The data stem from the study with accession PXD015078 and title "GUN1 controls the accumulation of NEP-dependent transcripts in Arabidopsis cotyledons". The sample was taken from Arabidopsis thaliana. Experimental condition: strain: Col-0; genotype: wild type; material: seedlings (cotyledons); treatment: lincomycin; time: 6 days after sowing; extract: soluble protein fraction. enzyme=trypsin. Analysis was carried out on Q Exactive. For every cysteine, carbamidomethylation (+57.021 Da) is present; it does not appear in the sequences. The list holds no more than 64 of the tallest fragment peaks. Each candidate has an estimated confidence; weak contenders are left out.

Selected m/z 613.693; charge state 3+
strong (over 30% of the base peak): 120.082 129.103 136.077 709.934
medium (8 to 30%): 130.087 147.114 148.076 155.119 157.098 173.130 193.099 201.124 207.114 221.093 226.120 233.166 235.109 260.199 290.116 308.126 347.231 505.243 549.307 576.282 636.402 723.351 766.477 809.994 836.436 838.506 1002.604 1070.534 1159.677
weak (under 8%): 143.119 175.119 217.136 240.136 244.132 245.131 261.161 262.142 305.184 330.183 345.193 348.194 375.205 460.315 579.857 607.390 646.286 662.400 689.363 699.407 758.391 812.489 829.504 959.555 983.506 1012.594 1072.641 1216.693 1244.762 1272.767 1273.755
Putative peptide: YGSIFLRPQGLFISLK
Estimated confidence: 0.99
PTMs: none
Measured neutral mass: 1838.057 Da
Order not shown by the fragments: P8-L11
Ion assignments: 120.082 (immonium F), 129.103 (y1-H2O), 130.087 (y1-NH3), 136.077 (immonium Y), 147.114 (y1), 173.130 (int. SI-CO), 193.099 (a2), 201.124 (int. SI), 221.093 (b2), 226.120 (int. PQ), 233.166 (int. IF-CO), 260.199 (y2), 261.161 (int. IF), 290.116 (b3-H2O), 308.126 (b3), 330.183 (int. SIF-H2O), 347.231 (y3), 348.194 (int. SIF), 460.315 (y4), 579.857 (y10^2), 607.390 (y5), 636.402 (y11^2), 709.934 (y12^2), 766.477 (y13^2), 809.994 (y14^2), 829.504 (y15-H2O^2), 838.506 (y15^2), 1002.604 (y9)